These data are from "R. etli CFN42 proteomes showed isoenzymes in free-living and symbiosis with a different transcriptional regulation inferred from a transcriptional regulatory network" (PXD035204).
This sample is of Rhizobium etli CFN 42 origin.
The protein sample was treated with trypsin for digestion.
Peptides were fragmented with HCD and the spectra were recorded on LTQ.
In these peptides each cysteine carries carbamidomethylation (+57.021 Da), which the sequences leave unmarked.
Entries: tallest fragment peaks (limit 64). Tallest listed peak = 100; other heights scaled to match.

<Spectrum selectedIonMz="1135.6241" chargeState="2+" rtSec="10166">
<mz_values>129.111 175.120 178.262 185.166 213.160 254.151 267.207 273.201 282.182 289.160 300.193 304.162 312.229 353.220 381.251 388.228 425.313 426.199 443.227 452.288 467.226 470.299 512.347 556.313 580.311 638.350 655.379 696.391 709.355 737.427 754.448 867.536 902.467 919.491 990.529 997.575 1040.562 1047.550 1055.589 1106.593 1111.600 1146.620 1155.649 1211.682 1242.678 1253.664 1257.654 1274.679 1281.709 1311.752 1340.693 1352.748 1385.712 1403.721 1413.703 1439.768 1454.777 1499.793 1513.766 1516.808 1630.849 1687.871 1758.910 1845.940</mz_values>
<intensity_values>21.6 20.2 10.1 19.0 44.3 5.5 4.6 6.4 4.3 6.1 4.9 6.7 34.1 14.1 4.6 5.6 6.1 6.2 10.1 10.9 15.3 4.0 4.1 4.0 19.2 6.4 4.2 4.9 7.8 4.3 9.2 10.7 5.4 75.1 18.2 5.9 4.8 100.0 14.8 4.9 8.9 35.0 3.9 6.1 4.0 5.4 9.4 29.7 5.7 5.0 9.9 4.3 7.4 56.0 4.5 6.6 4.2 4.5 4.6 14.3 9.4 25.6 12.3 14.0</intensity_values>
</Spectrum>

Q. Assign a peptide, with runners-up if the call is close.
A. IVVLSAGNIEQVGAPLELYER
Est. probability: 99%
Alternatives: none in contention

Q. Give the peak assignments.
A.
mz,ion
175.120,y1
185.166,a2
213.160,b2
282.182,APL internal
300.193,VLS internal
304.162,y2
312.229,b3
425.313,b4
467.226,y3
512.347,b5
580.311,y4
709.355,y5
737.427,b8-NH3
754.448,b8
867.536,b9
902.467,y7-NH3
919.491,y7
990.529,y8
1047.550,y9
1146.620,y10
1257.654,y11-NH3
1274.679,y11
1385.712,y12-H2O
1403.721,y12
1516.808,y13
1630.849,y14
1687.871,y15
1758.910,y16
1845.940,y17

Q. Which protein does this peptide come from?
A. Alpha-glucoside ABC transporter, ATP-binding protein (aglK, Q2KCC0), residues 205 to 225.

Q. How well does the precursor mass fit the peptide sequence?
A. Using the theoretical m/z of 1135.6232, one obtains an error of +0.8 ppm.